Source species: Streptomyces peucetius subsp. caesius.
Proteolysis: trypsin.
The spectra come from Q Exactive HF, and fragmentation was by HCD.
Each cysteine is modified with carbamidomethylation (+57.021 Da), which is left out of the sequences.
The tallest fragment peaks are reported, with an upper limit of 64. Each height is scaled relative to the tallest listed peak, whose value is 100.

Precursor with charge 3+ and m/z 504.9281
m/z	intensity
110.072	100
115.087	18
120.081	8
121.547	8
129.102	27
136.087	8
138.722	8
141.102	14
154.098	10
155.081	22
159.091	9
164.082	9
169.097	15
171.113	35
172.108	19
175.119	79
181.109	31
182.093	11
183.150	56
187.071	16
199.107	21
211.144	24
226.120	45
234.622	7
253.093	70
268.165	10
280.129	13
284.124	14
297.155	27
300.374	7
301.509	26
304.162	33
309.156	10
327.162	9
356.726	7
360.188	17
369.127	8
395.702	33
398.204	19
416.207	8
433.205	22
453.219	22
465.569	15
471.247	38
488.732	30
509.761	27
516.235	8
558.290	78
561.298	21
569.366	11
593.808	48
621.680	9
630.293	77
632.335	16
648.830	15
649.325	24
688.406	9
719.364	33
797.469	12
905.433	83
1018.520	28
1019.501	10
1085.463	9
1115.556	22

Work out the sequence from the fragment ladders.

The neutral mass is 1511.762 Da for the 3+ precursor at m/z 504.9281.

y series, C-terminal end first, starting from the mass of water plus a proton (19.018):
y1 175.119: +156.101 = R
y2 304.162: +129.043 = E
y3 433.205: +129.043 = E
y4 561.298: +128.093 = K
y5 632.335: +71.037 = A
y6 719.364: +87.029 = S
y 905.433: +186.069 = perhaps W, or A + D, or E + G (order unknown)
y 1018.520: +113.087 = L/I
y 1115.556: +97.036 = P
From the last y ion to the intact peptide (MH+): 397.21 = a gap, not read here

b series (read from the N-terminus; start 1.007, a proton):
b2 199.107: +198.100 = perhaps P + T (order unknown)
b3 327.162: +128.055 = Q
b4 398.204: +71.042 = A

Reading, N- to C-terminus: [gap 198.100]QAPL[gap 186.069]SAKEER (unresolved stretches are given as masses). Read L as L or I.

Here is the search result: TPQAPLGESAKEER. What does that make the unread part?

198.100: TP, 198.100 by calculation
186.069: GE, 186.064 by calculation
Calculated mass 1511.758 Da; observed 1511.762 Da.

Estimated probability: 99%
Fragment annotation: 141.102 int AP-CO, 169.097 int AP, 171.113 a2, 175.119 y1, 183.150 int PL-CO, 187.071 int GE, 199.107 b2, 211.144 int PL, 226.120 int PQ, 268.165 int PLG, 297.155 int PQA, 304.162 y2, 309.156 b3-H2O, 327.162 b3, 360.188 y6++, 398.204 b4, 433.205 y3, 453.219 y8++, 471.247 y13+++, 509.761 y9++, 558.290 y10++, 561.298 y4, 593.808 y11++, 632.335 y5, 648.830 y12-H2O++, 649.325 y12-NH3++, 719.364 y6, 905.433 y8, 1018.520 y9, 1115.556 y10